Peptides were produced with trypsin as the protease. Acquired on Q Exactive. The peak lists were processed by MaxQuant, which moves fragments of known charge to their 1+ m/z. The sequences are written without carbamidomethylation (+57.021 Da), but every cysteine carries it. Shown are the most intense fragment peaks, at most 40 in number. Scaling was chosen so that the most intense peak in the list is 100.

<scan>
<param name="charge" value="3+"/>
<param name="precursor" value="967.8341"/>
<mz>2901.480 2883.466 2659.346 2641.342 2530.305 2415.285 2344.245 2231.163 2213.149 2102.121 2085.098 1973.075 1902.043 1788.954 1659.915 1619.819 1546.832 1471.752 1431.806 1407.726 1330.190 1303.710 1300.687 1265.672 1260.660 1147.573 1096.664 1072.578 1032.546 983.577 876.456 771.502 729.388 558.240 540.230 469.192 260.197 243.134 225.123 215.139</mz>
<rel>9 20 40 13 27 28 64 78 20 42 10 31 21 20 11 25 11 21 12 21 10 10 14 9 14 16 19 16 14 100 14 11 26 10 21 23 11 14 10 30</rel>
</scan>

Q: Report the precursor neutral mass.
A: Applying (m/z − 1.00728) × 3 yields 2900.480 Da.

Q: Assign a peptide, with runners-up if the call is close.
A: ELEDALEEAIELDKSTADKLAEVELK
Certainty: secure

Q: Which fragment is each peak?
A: y2 at 260.197; y12 at 1303.710; y13 at 1431.806; y14 at 1546.832; y15 at 1659.915; y16 at 1788.954; y17 at 1902.043; y18 at 1973.075; y19 at 2102.121; y20 at 2231.163; y21 at 2344.245; y22 at 2415.285; y23 at 2530.305; y24 at 2659.346; y24++ at 1330.190; b2 at 243.134; b5 at 558.240; y19-NH3 at 2085.098; y20-H2O at 2213.149; y24-H2O at 2641.342; b2-H2O at 225.123; b4-H2O at 469.192; b5-H2O at 540.230; a2 at 215.139; prec at 2901.480

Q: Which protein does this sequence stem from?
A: Tropomyosin (NEMVEDRAFT_v1g210012, A7SC63), residues 107 to 132.